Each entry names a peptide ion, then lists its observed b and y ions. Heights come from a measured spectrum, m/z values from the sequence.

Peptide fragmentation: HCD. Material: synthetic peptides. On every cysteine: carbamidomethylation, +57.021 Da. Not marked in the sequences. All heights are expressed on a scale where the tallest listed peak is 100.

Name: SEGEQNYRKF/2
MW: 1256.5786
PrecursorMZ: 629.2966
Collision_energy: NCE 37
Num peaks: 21
166.086 8 y1
217.082 72 b2
274.103 40 b3
294.181 14 y2
364.198 1 y5++
403.146 8 b4
428.227 6 y6++
450.282 23 y3
492.749 4 y7++
521.259 26 y8++
531.205 2 b5
546.757 1 b9++
585.781 6 y9++
613.346 35 y4
727.389 69 y5
855.447 71 y6
964.412 4 b8
984.490 17 y7
1041.511 100 y8
1092.507 2 b9
1170.554 3 y9

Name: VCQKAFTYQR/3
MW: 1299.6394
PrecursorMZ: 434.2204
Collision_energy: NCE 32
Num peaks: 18
175.119 41 y1
233.624 3 y3++
260.106 17 b2
284.148 2 y4++
294.152 2 b5++
303.178 29 y2
388.165 5 b3
457.248 65 y7++
466.241 59 y3
516.260 2 b4
567.289 79 y4
587.297 10 b5
601.293 48 y9++
714.357 73 y5
734.365 1 b6
785.394 100 y6
913.489 41 y7
1041.548 2 y8

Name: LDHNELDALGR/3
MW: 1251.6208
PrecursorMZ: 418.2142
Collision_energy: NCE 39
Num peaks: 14
175.119 91 y1
229.118 4 b2
232.140 83 y2
305.135 8 b5++
345.224 70 y3
366.177 44 b3
416.262 100 y4
480.220 33 b4
531.289 100 y5
609.263 49 b5
644.373 5 y6
722.347 6 b6
837.374 6 b7
887.458 5 y8

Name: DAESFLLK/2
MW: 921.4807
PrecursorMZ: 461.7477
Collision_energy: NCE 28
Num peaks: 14
147.113 13 y1
187.071 54 b2
260.197 19 y2
260.678 1 y4++
316.114 8 b3
373.281 9 y3
403.146 1 b4
404.234 3 y7++
520.349 10 y4
550.214 1 b5
607.381 61 y5
663.298 1 b6
736.424 100 y6
807.461 4 y7

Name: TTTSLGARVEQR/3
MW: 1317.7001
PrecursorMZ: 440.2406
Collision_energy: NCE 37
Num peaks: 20
175.119 17 y1
203.103 17 b2
266.148 1 y4++
303.178 56 y2
344.198 2 y5++
379.717 4 y6++
408.228 35 y7++
432.220 8 y3
464.770 28 y8++
504.266 1 b5
508.286 60 y9++
531.289 16 y4
558.810 100 y10++
609.333 27 y11++
687.390 1 y5
758.427 1 y6
815.448 6 y7
887.495 2 b9
1015.564 1 y9
1016.537 1 b10

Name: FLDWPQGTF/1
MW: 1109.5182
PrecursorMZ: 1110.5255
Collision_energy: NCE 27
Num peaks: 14
166.086 1 y1
261.160 2 b2
267.134 1 y2
376.187 13 b3
452.214 2 y4
549.267 100 y5
562.266 6 b4
659.319 3 b5
735.346 11 y6
787.377 2 b6
844.399 2 b7
850.373 1 y7
945.446 4 b8
963.457 1 y8

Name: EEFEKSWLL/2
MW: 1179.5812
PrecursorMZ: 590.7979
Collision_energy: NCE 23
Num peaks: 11
132.102 100 y1
245.186 53 y2
259.092 43 b2
461.755 22 y7++
468.709 6 b7++
525.251 22 b8++
646.392 33 y5
775.435 29 y6
922.503 74 y7
936.410 50 b7
1049.494 33 b8

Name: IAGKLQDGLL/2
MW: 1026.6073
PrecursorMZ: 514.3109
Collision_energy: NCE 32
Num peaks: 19
132.102 61 y1
185.128 41 b2
242.150 9 b3
245.186 13 y2
363.711 3 b7++
370.245 12 b4
392.222 11 b8++
417.234 1 y4
448.764 1 b9++
483.329 10 b5
545.293 9 y5
611.388 14 b6
658.377 5 y6
726.414 6 b7
783.436 100 b8
786.472 5 y7
843.493 66 y8
896.520 27 b9
914.531 65 y9

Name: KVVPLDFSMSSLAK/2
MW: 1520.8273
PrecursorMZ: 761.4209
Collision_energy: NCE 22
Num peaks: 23
147.113 4 y1
218.150 4 y2
228.171 8 b2
327.239 65 b3
418.266 1 y4
424.292 1 b4
505.298 1 y5
537.376 2 b5
598.305 16 y11++
636.339 1 y6
647.839 32 y12++
652.403 9 b6
688.368 2 b13++
723.371 2 y7
870.439 13 y8
985.466 5 y9
1017.544 1 b9
1098.550 3 y10
1195.603 100 y11
1294.671 16 y12
1304.692 2 b12
1375.729 3 b13
1393.740 9 y13

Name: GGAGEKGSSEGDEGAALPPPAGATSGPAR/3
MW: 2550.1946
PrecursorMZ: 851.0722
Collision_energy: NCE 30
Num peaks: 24
175.119 3 y1
186.087 1 b3
243.109 1 b4
442.733 8 y10++
491.259 36 y11++
539.786 92 y12++
557.268 2 b7
581.236 4 b13++
609.747 13 b14++
644.300 3 b8
645.266 12 b15++
680.784 9 b16++
716.369 3 y8
737.326 2 b17++
860.374 2 b10
884.458 12 y10
981.511 15 y11
1032.423 3 b12
1078.564 100 y12
1183.565 2 y26++
1262.685 2 y14
1289.524 4 b15
1360.561 8 b16
1473.645 18 b17

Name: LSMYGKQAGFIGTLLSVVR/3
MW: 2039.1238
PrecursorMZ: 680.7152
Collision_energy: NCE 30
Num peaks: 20
175.119 17 y1
201.123 22 b2
274.187 6 y2
373.256 8 y3
460.288 35 y4
542.268 4 b10++
573.372 53 y5
680.344 18 b6
686.456 23 y6
773.459 10 y15++
787.504 20 y7
808.402 6 b7
844.525 100 y8
854.991 13 y16++
879.439 9 b8
920.511 9 y17++
936.461 14 b9
957.609 16 y9
964.027 9 y18++
1083.529 32 b10

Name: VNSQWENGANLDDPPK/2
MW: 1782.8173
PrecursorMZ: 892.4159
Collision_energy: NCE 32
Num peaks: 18
147.113 3 y1
214.119 16 b2
244.166 15 y2
301.151 8 b3
341.218 100 y3
429.209 3 b4
456.245 8 y4
571.272 4 y5
615.289 4 b5
684.356 3 y6
744.331 1 b6
798.399 6 y7
869.436 4 y8
926.458 15 y9
1040.501 14 y10
1169.543 12 y11
1355.623 11 y12
1570.713 1 y14

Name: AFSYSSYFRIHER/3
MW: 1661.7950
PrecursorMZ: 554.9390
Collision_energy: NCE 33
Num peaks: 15
175.119 7 y1
219.113 8 b2
304.162 1 y2
306.145 2 b3
355.706 1 y5++
429.241 1 y6++
441.220 1 y3
510.772 1 y7++
554.288 10 y8++
597.804 19 y9++
679.336 21 y10++
680.328 3 b11++
722.852 100 y11++
796.386 6 y12++
1194.601 1 y9